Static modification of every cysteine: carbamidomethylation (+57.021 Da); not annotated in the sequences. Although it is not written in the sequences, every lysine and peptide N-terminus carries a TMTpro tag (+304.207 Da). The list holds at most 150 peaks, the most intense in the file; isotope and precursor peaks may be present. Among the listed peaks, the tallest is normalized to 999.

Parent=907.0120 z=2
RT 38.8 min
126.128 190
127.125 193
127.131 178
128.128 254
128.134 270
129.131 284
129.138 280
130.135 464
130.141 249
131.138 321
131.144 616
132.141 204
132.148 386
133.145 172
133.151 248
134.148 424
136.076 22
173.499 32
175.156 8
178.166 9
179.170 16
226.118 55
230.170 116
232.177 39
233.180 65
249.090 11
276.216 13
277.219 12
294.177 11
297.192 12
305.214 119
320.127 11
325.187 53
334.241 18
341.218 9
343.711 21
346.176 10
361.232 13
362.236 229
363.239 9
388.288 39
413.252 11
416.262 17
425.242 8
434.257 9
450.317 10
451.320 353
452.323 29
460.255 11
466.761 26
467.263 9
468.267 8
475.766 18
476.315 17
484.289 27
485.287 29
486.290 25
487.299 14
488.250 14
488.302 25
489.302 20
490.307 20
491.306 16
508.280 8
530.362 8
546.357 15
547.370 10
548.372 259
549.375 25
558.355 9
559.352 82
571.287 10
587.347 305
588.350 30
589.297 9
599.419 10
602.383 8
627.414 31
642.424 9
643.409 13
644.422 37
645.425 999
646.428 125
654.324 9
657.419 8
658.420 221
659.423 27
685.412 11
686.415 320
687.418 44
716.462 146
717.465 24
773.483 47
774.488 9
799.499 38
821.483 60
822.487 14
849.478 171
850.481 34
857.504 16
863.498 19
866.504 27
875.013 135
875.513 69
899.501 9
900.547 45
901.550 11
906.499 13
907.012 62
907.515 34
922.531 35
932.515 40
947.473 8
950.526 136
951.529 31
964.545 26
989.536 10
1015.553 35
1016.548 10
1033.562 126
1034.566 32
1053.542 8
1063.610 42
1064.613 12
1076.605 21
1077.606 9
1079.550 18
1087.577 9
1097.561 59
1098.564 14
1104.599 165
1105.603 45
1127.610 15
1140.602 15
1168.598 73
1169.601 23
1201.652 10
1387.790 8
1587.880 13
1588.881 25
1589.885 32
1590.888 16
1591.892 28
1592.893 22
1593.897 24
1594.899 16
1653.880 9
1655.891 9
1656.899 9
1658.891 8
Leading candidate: GPQVYTM[+15.9949]APPK (prob. 0.99)
Chemical formula: C70[13C]14H135N15[15N]4O22S
Monoisotopic mass: 1812.0101 Da
Mass error: -0.4 ppm
Intensity explained: 88%
Cleavages seen: 9 of 10
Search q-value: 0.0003
Observed mass: 1812.009 Da
Order taken from the database: P2-Q3
Identified fragments:
reporter ion: 126.128
reporter ion: 127.125
reporter ion: 127.131
reporter ion: 128.128
reporter ion: 128.134
reporter ion: 129.131
reporter ion: 129.138
reporter ion: 130.135
reporter ion: 130.141
reporter ion: 131.138
reporter ion: 131.144
reporter ion: 132.141
reporter ion: 132.148
reporter ion: 133.145
reporter ion: 133.151
reporter ion: 134.148
immonium Y: 136.076
int. PQ: 226.118
int. TM[+15.9949]: 249.090
cleaved tag: 305.214
int. TM[+15.9949]A: 320.127
int. PQV: 325.187
a_1+: 334.241
b_1+: 362.236
b_1+ isotope: 363.239
y_1+: 451.320
y_1+ isotope: 452.323
int. PQVY: 488.250
y_2-H2O+: 530.362
y_2+: 548.372
y_2+ isotope: 549.375
a_3+: 559.352
b_3+: 587.347
b_3+ isotope: 588.350
int. PQVYT: 589.297
y_3-H2O+: 627.414
y_3+: 645.425
y_3+ isotope: 646.428
a_4+: 658.420
a_4+ isotope: 659.423
b_4+: 686.415
b_4+ isotope: 687.418
y_4+: 716.462
y_4+ isotope: 717.465
y_5-CH4SO+: 799.499
a_5+: 821.483
a_5+ isotope: 822.487
b_5+: 849.478
b_5+ isotope: 850.481
y_5+: 863.498
parent-CH4SO++: 875.013
parent-CH4SO++ isotope: 875.513
y_6-CH4SO+: 900.547
y_6-CH4SO+ isotope: 901.550
parent++: 907.012
parent++ isotope: 907.515
a_6+: 922.531
b_6-H2O+: 932.515
b_6+: 950.526
b_6+ isotope: 951.529
y_6+: 964.545
b_7-CH4SO+: 1033.562
b_7-CH4SO+ isotope: 1034.566
y_7-CH4SO+: 1063.610
y_7-CH4SO+ isotope: 1064.613
b_7-H2O+: 1079.550
b_7+: 1097.561
b_7+ isotope: 1098.564
b_8-CH4SO+: 1104.599
b_8-CH4SO+ isotope: 1105.603
y_7+: 1127.610
a_8+: 1140.602
b_8+: 1168.598
b_8+ isotope: 1169.601
b_9-CH4SO+: 1201.652
y_10-CH4SO+: 1387.790

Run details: Species of origin: Rattus norvegicus. Peptides were produced with trypsin as the protease. These are HCD spectra acquired on Orbitrap Fusion.